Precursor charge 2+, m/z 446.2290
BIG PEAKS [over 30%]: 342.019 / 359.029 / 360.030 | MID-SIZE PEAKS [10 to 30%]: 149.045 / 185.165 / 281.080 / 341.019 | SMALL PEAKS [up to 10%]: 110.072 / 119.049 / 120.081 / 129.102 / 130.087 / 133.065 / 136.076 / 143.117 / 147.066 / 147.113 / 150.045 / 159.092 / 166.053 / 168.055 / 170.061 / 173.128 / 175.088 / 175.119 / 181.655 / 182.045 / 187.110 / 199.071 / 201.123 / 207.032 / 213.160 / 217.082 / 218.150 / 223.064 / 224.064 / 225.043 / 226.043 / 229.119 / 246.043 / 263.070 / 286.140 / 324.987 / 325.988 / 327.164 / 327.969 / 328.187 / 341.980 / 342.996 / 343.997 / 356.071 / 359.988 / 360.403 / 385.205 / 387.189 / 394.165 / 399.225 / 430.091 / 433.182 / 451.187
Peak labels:
  166.05 y1
  185.17 a2
  213.16 b2
  217.08 y2-64
  263.07 y2-18
  281.08 y2
  328.19 b3
  387.19 y4-64
  394.17 y3
  451.19 y4
Ranking:
1. VLDIGLDM[+15.9949], 90%
Error: +1.7 ppm
Explained intensity: 15%
Bonds covered: 6 of 7
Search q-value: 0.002
Protein match: Nicotinate-nucleotide pyrophosphorylase [carboxylating] (nadC, P9WJJ7)
Location: 278-285
Measured neutral mass: 890.443 Da
Order taken from the database: V1-L2

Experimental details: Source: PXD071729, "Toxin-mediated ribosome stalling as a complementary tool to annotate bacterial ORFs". Source species: Mycobacterium tuberculosis H37Rv. The protease used was trypsin. Source instrument: Orbitrap Eclipse.